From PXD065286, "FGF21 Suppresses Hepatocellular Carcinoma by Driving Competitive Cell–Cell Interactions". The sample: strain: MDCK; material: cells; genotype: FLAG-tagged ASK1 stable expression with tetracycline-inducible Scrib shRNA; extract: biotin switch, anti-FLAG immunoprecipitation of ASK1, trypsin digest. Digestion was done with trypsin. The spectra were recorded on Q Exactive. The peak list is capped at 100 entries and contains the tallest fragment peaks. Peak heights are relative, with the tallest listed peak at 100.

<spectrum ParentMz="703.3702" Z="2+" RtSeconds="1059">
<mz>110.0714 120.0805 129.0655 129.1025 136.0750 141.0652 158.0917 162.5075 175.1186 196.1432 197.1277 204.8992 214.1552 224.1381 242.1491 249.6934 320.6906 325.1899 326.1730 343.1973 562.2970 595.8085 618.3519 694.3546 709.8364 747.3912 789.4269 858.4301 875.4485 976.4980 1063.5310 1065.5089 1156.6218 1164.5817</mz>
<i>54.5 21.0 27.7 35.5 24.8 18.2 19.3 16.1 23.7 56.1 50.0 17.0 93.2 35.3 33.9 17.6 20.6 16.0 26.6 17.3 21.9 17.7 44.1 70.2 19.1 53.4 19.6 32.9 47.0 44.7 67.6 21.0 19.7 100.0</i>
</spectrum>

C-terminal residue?
Arginine, written R.

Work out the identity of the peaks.
y(1)+ +R: 175.12
y(5)+: 618.35
y(6)+ +E: 747.39
y(7)+ +Q: 875.45
y(8)+ +T: 976.50
y(9)+ +S: 1063.53
y(10)+ +T: 1164.58
b(2)+ +QL: 242.15
b(3)+ +T: 343.20
y(1)-NH3+: 158.09
y(7)-NH3+: 858.43
b(2)-H2O+: 224.14
b(3)-H2O+: 325.19
b(3)-NH3+: 326.17
a(2)+: 214.16
parent-H2O++: 694.35

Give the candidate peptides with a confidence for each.
QLTSTQETLQTR
P(correct): 99%

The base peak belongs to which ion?
m/z 1164.5817 is assigned as y(10)+, that is, the last 10 residues (TSTQETLQTR), charge 1+.

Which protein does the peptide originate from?
Golgin A3 (GOLGA3, A0A8C0PBI3), residues 715 to 726.

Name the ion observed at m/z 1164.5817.
Ion y(10)+ is the peak at m/z 1164.5817: the last 10 residues (TSTQETLQTR), charge 1+.